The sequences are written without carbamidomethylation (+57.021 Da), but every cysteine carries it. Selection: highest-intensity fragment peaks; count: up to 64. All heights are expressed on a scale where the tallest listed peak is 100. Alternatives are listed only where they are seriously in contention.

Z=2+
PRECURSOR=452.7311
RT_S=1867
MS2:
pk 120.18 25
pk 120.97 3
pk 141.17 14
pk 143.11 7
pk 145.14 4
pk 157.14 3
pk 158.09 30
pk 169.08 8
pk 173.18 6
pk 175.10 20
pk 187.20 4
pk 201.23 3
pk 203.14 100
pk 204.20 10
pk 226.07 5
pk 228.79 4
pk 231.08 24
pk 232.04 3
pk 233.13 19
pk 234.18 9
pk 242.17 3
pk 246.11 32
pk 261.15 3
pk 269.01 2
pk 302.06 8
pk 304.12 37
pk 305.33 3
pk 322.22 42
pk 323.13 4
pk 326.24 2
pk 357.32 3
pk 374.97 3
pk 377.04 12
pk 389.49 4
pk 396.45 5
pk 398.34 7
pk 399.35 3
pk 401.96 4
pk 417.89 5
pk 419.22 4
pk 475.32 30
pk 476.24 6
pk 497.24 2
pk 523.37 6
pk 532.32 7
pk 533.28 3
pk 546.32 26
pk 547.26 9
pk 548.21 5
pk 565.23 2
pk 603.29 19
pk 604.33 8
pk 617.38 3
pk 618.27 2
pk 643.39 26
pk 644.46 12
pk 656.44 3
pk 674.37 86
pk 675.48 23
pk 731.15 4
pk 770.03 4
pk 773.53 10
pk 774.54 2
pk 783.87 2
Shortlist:
1. MVAALDER (0.99)
Formula: C37H65N11O13S | Calculated mass: 903.4484 Da | Precursor mass error: -0.8 ppm | Bond coverage: 7 of 7 | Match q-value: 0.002 | Precursor neutral mass: 903.448 Da | Order not fixed by the main ion series: none
Assigned peaks: 175.10 y1, 304.12 y2, 419.22 y3, 532.32 y4, 603.29 y5, 674.37 y6, 773.53 y7, 231.08 b2, 302.06 b3, 157.14 y1-18, 158.09 y1-17, 203.14 a2, 533.28 y4 13C, 604.33 y5 13C, 675.48 y6 13C, 774.54 y7 13C

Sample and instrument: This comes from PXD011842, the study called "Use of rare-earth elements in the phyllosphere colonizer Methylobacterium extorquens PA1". The biological material was derived from Methylorubrum extorquens PA1. Sample details: strain: PA1; material: bacterial cells. Proteins were cut into peptides with trypsin. The mass spectrometer used was Orbitrap Fusion, with HCD as the fragmentation method. Expect fragment mass errors of up to 0.5 m/z.